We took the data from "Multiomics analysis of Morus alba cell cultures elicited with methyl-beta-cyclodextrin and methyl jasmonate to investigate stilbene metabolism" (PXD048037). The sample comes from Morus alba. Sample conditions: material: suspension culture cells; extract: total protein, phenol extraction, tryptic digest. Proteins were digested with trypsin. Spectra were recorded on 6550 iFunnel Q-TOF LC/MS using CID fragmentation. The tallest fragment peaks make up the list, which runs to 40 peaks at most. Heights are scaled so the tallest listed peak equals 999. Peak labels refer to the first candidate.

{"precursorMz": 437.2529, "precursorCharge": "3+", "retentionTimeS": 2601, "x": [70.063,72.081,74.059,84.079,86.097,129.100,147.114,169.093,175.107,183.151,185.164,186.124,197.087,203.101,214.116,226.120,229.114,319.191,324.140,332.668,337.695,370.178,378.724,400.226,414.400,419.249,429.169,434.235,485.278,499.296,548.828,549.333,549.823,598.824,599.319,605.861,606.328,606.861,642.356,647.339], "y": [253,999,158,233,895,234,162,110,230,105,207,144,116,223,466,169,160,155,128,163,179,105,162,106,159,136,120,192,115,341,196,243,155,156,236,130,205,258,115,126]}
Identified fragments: 72.081 (immonium V); 86.097 (immonium L/I); 214.116 (b2); 499.296 (y8++); 70.063 (immonium P); 549.333 (y9++ 13C); 129.100 (y1-H2O); 84.079 (immonium K-NH3); 548.828 (y9++); 434.235 (y7-NH3++); 147.114 (y1); 74.059 (y1++); 186.124 (a2); 197.087 (b2-NH3); 642.356 (y5)
Best match: VNVLELQRPNK - 0.75